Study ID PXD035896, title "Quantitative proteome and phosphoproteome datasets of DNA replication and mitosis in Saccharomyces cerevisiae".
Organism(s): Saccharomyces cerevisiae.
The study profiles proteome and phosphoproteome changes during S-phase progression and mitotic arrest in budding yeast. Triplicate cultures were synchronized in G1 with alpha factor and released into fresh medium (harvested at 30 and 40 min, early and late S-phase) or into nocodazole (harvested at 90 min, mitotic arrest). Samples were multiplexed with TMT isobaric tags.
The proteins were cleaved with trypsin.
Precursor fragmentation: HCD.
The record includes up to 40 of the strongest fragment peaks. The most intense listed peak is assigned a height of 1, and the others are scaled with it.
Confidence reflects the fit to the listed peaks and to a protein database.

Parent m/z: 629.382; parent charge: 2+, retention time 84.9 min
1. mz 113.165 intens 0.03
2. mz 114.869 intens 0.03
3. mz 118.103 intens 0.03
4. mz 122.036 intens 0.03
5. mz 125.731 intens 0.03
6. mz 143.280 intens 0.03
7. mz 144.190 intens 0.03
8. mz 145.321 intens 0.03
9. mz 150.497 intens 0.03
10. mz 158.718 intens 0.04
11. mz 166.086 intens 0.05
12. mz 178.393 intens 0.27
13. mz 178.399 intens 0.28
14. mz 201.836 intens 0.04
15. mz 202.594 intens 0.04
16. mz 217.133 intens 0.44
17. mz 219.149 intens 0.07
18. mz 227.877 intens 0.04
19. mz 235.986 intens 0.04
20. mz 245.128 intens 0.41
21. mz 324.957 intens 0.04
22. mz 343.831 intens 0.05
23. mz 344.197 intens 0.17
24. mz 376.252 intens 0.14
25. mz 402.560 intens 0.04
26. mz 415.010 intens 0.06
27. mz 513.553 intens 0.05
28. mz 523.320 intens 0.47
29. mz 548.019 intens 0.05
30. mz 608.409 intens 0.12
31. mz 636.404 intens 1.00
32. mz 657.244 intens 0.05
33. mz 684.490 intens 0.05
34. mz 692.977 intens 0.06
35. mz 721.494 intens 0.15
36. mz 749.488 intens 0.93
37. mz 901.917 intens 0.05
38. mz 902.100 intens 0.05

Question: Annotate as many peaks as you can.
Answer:
166.086 → y1 +F
376.252 → b1 +[TMTpro]-A
523.320 → b2 +F
636.404 → b3 +L
749.488 → b4 +I
608.409 → a3
721.494 → a4
217.133 → internal PF-CO
245.128 → internal PF
344.197 → internal PFV

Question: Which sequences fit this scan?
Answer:
1. [TMTpro]-AFLIPFVF - fairly high, 90%

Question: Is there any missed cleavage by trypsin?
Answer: No missed sites.

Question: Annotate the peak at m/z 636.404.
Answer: The ion b3 gives the peak at m/z 636.404; it corresponds to the first 3 residues (AFL), charge 1+.